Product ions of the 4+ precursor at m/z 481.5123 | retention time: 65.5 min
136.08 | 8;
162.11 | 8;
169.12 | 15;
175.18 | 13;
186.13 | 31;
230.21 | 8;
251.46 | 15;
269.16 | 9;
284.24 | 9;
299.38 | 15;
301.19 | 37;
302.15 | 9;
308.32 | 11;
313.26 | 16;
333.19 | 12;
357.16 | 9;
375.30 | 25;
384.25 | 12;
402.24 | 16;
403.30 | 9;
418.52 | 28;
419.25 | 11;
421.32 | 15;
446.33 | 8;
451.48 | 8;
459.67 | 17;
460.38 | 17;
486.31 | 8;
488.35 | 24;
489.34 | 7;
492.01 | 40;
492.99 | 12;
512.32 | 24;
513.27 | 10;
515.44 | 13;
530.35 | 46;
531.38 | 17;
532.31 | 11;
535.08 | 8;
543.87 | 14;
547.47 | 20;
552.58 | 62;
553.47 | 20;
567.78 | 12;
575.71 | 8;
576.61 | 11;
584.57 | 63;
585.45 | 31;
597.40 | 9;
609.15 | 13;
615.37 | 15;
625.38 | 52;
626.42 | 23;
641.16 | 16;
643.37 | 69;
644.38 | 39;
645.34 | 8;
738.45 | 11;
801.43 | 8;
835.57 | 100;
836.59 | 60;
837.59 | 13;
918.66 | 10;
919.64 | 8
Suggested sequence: YHTQLLGQM(ox)PLHISLR [99%]
Molecular formula: C86H139N25O23S
Mass error: +0.2 ppm
Intensity explained: 55%
Bond coverage: 11 of 15
Precursor neutral mass: 1922.020 Da
Fragment matches:
y1	175.18
b2	301.19
y5++ or b5-H2O++	313.26
y3	375.30
b3-H2O	384.25
b3	402.24
y7++	418.52
y4	488.35
y4 isotope	489.34
y8++	492.01
b4-H2O	512.32
b4	530.35
b4 isotope	531.38
y10++	584.57
a5	615.37
y5	625.38
y5 isotope	626.42
y11++ or b11-H2O++	641.16
b5	643.37
y6 or b6-H2O	738.45
y7	835.57
y7 isotope	836.59

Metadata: Digestion: trypsin. Recorded with HCD fragmentation (instrument: Orbitrap Fusion). The fragment scans are low resolution (about ±0.5 m/z).